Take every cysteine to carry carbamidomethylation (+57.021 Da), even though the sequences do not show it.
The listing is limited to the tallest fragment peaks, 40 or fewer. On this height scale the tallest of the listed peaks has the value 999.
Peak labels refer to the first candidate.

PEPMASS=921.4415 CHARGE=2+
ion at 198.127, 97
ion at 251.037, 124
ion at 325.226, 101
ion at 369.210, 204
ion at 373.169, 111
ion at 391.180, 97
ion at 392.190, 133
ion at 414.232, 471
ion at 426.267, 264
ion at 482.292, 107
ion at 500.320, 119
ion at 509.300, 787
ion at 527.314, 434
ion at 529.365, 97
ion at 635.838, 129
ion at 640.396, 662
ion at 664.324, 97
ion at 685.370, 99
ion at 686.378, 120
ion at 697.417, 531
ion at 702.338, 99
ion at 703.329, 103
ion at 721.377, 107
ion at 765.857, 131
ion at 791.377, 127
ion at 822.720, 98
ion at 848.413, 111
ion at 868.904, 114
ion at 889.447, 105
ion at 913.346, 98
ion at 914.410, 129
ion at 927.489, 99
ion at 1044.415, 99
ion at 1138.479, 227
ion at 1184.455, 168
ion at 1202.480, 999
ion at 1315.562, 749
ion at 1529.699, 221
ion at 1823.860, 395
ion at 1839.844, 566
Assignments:
y3-H2O: 373.169
y3: 391.180
b4: 414.232
b5-H2O: 509.300
b5: 527.314
b6: 640.396
b7: 697.417
y8: 1044.415
y10-CH4SO: 1138.479
y10-H2O: 1184.455
y10: 1202.480
y11: 1315.562
y13: 1529.699
Best candidate: AQLTLLGTEM(+15.99)DYVEDK (confidence 0.90)
PTMs: oxidation on M10 | Explained intensity: 58% | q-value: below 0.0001 | Source protein: Iron-sulfur cluster assembly 1 homolog, mitochondrial (ISCA1, Q3SZG8) | Species: Bos taurus

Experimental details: Sampled organism(s): Bos taurus. Digestion of the proteins employed trypsin. Acquired on timsTOF.